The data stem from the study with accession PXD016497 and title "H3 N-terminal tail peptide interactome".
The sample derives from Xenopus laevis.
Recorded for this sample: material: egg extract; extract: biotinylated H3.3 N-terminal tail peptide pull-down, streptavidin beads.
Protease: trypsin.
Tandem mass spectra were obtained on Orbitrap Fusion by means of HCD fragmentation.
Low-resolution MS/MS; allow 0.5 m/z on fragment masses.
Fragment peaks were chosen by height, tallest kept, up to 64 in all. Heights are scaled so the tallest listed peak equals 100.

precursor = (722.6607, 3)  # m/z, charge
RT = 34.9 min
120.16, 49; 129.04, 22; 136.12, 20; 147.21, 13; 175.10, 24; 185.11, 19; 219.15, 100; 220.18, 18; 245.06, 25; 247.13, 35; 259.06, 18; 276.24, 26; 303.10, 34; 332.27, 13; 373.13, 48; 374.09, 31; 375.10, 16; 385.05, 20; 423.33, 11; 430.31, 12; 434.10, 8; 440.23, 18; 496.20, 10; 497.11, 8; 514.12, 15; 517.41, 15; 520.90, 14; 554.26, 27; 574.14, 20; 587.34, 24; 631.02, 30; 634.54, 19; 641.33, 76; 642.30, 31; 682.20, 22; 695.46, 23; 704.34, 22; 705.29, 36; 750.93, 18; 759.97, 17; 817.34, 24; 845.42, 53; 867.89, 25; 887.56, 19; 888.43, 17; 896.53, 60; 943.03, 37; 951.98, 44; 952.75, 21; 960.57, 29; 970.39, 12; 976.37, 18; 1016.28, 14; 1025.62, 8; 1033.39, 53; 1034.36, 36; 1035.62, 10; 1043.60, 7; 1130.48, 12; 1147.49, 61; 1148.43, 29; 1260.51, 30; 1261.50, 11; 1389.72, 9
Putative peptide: VFQGTDEELNGMYQNHQR
Estimated confidence: 0.99
Modified residues: none | Formula: C91H136N28O32S | Precursor error: +0.3 ppm | Intensity explained: 57% | Backbone bonds with an ion: 16 of 17 | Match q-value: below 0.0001 | Residues the ladder does not order: V1-F2
Ion assignments:
F immonium 120.16
Y immonium 136.12
y1 175.10
a2 219.15
b2 247.13
y2 303.10
y6++ 423.33
y3 440.23
y8++ 517.41
y4 554.26
y9++ 574.14
y10++ 631.02
y5 682.20
y11++ 695.46
y12-H2O++ 750.93
y12++ 759.97
y13++ 817.34
y6 845.42
y14++ 867.89
y15-H2O++ 887.56
y15++ 896.53
y16++ 960.57
y7 976.37
y17-NH3++ 1025.62
y8 1033.39
y8 isotope 1034.36
y9-NH3 1130.48
y9 1147.49
y9 isotope 1148.43
y10 1260.51
y10 isotope 1261.50
y11 1389.72